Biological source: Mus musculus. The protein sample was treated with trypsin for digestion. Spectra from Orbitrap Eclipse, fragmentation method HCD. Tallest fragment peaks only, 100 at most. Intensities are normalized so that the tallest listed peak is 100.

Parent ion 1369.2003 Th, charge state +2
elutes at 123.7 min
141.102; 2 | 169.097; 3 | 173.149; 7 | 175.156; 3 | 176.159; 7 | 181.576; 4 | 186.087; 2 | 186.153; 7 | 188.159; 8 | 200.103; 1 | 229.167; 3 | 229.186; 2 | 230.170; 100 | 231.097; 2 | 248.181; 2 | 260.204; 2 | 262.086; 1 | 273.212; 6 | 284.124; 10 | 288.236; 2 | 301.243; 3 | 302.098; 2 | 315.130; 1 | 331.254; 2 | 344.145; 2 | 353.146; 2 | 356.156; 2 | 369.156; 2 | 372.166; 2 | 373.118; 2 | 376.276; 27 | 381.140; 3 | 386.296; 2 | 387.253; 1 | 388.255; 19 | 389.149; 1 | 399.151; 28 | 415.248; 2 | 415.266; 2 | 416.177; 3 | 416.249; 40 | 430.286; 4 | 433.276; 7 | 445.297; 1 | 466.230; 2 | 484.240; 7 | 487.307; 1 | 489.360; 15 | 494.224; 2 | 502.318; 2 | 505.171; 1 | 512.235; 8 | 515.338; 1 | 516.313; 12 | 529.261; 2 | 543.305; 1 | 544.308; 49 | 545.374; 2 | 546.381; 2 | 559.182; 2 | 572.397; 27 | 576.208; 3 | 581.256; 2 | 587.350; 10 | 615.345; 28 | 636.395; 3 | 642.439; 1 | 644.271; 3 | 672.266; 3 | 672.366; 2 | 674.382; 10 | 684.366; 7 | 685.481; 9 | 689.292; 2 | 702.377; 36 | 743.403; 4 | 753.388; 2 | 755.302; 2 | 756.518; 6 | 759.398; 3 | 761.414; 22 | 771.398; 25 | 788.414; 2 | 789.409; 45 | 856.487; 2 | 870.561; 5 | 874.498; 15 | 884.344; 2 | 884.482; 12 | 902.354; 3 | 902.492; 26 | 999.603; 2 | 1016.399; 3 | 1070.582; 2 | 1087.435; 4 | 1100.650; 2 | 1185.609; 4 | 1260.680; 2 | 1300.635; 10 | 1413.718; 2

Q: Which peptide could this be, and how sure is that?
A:
#1 (+229.16)-WQASSLPADDLC(+57.02)TENAIM(+15.99)LK(+229.16) (confidence 99%)

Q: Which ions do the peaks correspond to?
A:
ion	m/z
y1	376.28
y2	489.36
y3	636.40
b1	416.25
b2	544.31
b3	615.35
b4	702.38
b5	789.41
b6	902.49
b8	1070.58
b9	1185.61
b10	1300.64
b11	1413.72
y3-CH4SO	572.40
y4-CH4SO	685.48
y5-CH4SO	756.52
y6-CH4SO	870.56
y7-CH4SO	999.60
y8-CH4SO	1100.65
y9-CH4SO	1260.68
b4-H2O	684.37
b5-H2O	771.40
b6-H2O	884.48
a1	388.26
a2	516.31
a3	587.35
a4	674.38
a5	761.41
a6	874.50
PA-CO internal	141.10
PA internal	169.10
NA internal	186.09
QA internal	200.10
TE internal	231.10
C(+57.02)T internal	262.09
PAD internal	284.12
ADD internal	302.10
ENA internal	315.13
DDL internal	344.15
DLC(+57.02) internal	389.15
PADD internal	399.15
TENA internal	416.18
C(+57.02)TEN internal	505.17
PADDL internal	512.24
PADDLC(+57.02) internal	672.27
intact tag	230.17